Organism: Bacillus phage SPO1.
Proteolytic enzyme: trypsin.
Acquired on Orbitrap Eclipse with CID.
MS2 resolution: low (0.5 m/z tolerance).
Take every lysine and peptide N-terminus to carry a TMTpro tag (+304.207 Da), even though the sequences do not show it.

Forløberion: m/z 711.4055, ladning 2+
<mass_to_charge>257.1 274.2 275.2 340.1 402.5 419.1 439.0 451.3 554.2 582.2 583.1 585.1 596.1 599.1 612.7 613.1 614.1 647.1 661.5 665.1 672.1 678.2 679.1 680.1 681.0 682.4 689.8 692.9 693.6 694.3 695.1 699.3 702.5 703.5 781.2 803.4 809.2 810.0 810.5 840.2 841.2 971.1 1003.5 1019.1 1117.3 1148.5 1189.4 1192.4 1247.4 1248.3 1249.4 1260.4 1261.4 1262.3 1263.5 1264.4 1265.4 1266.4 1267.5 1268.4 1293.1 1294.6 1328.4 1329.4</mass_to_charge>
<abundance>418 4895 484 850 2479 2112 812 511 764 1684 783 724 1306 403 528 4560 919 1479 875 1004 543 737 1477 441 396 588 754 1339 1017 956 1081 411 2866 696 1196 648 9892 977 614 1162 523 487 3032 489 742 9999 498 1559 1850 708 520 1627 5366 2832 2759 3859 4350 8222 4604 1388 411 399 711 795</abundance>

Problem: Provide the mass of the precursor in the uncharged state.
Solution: Multiplying (m/z − 1.00728) by 2 gives a neutral mass of 1420.796 Da.

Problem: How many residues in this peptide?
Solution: It has 9 residues.

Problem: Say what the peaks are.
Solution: 274.2: y2 +VR | 613.1: y5 +PLE | 1003.5: y8 +YQV | 419.1: b1 +N | 582.2: b2 +Y | 1148.5: b7 | 257.1: y2-NH3 | 694.3: y6-H2O | 554.2: a2 | 682.4: a3 | 702.5: precursor-H2O++ | 583.1: b2 M+1 | 614.1: y5 M+1

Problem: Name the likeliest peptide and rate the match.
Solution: NYQVPLEVR [almost certain]

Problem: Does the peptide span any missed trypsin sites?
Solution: No, none.

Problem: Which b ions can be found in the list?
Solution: b1, b2 and b7.